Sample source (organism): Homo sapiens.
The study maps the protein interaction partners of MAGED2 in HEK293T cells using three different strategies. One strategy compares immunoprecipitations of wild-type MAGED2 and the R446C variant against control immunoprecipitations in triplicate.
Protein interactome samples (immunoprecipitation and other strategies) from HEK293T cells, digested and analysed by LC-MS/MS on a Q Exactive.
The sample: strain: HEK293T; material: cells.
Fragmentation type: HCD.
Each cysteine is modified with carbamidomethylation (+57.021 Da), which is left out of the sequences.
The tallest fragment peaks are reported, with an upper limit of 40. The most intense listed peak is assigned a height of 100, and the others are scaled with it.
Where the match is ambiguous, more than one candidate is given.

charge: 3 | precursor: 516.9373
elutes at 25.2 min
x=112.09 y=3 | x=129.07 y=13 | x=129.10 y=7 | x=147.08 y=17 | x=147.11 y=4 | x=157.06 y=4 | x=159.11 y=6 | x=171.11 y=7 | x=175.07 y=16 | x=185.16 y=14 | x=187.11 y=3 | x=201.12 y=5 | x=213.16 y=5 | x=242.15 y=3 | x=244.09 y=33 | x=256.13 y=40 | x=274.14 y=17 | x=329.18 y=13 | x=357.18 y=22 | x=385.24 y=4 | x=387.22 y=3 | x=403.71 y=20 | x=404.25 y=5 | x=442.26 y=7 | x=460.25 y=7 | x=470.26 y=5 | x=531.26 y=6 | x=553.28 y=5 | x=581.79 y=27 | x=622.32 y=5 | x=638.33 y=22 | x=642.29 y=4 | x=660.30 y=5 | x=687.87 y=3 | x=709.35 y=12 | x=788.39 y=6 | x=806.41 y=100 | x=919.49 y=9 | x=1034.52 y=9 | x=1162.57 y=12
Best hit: SSVLGADLPSSMKEK (99%)
Mods: none
Molecular formula: C65H113N17O24S
Calculated mass: 1547.7865 Da
Bonds covered: 11 of 14
Protein: Treacle protein (TCOF1, Q13428)
Position in protein: 110-124
Organism: Homo sapiens
Residues the ladder does not order: S11-M12, K13-E14
Fragment matches: 129.07 int. GA; 129.10 y1-H2O; 147.08 a2; 147.11 y1; 157.06 b2-H2O; 159.11 int. SV-CO; 171.11 int. LG; 175.07 b2; 185.16 int. VL-CO; 187.11 int. SV; 213.16 int. VL; 242.15 int. LGA; 244.09 int. GAD; 256.13 b3-H2O; 274.14 b3; 357.18 int. LGAD; 387.22 b4; 403.71 y7++; 404.25 y3; 460.25 y8++; 531.26 int. PSSMK; 553.28 y10++; 581.79 y11++; 622.32 y5; 638.33 y12++; 660.30 int. PSSMKE; 687.87 y13++; 709.35 y6; 788.39 y7-H2O; 806.41 y7; 919.49 y8; 1034.52 y9; 1162.57 y11